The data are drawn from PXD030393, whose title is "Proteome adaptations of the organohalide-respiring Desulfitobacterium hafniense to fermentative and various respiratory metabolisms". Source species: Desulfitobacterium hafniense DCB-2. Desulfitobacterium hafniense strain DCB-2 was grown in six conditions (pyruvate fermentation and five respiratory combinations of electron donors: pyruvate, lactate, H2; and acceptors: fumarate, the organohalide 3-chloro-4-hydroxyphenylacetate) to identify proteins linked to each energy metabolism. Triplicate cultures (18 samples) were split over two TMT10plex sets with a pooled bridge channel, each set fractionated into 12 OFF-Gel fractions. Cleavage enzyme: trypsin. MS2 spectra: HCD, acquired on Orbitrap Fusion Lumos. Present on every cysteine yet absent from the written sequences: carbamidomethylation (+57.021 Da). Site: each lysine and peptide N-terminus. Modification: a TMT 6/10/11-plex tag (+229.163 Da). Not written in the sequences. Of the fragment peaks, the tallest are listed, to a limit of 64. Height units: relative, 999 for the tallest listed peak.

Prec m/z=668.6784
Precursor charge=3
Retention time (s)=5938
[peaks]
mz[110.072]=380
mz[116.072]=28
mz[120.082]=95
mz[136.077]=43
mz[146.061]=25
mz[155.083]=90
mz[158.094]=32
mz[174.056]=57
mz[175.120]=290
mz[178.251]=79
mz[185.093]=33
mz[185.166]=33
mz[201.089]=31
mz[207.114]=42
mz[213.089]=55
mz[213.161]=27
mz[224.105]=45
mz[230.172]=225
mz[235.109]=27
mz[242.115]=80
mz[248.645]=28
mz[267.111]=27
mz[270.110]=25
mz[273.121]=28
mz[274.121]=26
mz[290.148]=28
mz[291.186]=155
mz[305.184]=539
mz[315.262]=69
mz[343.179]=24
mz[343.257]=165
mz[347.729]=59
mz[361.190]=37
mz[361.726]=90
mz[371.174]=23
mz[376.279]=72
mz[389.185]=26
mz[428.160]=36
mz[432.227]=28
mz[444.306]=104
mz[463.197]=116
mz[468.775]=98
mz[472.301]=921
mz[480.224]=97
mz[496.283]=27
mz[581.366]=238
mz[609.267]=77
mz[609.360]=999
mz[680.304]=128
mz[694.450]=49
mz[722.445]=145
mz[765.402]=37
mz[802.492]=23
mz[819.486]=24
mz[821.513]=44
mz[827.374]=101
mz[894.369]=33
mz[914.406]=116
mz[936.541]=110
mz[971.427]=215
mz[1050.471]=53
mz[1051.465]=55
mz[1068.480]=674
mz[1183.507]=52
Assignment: LEHLVDPGSFAEW[+3.9949]DR, 90%
Error: +9.1 ppm
Intensity explained: 89%
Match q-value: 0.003
From protein: Acetyl-coenzyme A carboxylase carboxyl transferase subunit beta (accD, B8FTK7)
Taxon: Desulfitobacterium hafniense
Observed mass: 2003.013 Da
Order not fixed by the main ion series: none
Annotated peaks: 175.120 is y1, 290.148 is y2, 480.224 is y3, 609.267 is y4, 680.304 is y5, 827.374 is y6, 914.406 is y7, 971.427 is y8, 1068.480 is y9, 1183.507 is y10, 343.257 is b1, 472.301 is b2, 609.360 is b3, 305.184 is b3(2+), 722.445 is b4, 361.726 is b4(2+), 821.513 is b5, 936.541 is b6, 468.775 is b6(2+), 158.094 is y1-17, 273.121 is y2-17, 463.197 is y3-17, 1050.471 is y9-18, 315.262 is a1, 444.306 is a2, 581.366 is a3, 694.450 is a4, 155.083 is internal PG, 185.093 is internal DP-28, 185.166 is internal LV-28, 201.089 is internal AE, 207.114 is internal SF-28, 213.089 is internal DP, 213.161 is internal LV, 224.105 is internal PGS-18, 235.109 is internal SF, 242.115 is internal PGS, 267.111 is internal EH, 270.110 is internal DPG, 389.185 is internal PGSF, 110.072 is immonium H, 120.082 is immonium F, 230.172 is cleaved tag, 1051.465 is y9-18 isotope